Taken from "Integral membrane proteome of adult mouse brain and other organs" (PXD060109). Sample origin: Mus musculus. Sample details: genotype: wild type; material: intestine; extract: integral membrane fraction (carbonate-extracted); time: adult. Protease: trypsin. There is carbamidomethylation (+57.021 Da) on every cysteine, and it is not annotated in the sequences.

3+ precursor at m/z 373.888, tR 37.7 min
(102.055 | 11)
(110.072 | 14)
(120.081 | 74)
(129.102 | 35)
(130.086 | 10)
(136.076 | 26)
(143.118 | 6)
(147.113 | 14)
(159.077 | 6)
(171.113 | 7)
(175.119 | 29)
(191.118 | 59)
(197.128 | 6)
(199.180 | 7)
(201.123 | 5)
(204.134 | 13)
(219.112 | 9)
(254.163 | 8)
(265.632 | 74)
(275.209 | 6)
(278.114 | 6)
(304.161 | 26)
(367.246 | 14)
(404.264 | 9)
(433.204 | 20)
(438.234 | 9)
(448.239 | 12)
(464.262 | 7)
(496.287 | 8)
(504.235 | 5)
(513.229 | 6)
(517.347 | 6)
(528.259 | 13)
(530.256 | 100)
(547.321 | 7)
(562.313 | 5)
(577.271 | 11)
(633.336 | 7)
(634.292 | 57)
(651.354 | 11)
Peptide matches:
1. RPLESYVKK: 0.90
PTMs: none
Elemental formula: C51H86N14O14
Theoretical neutral mass: 1118.6448 Da
Explained intensity: 21%
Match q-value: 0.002
Protein match: Polypeptide N-acetylgalactosaminyltransferase 1 (Galnt1, O08912)
Position in protein: 165-173
Assignments: immonium E 102.055; y1-H2O 129.102; y1-NH3 130.086; immonium Y 136.076; y1 147.113; b3-H2O 2+ 175.119; b2 254.163; y2 275.209; b3 367.246; b4 496.287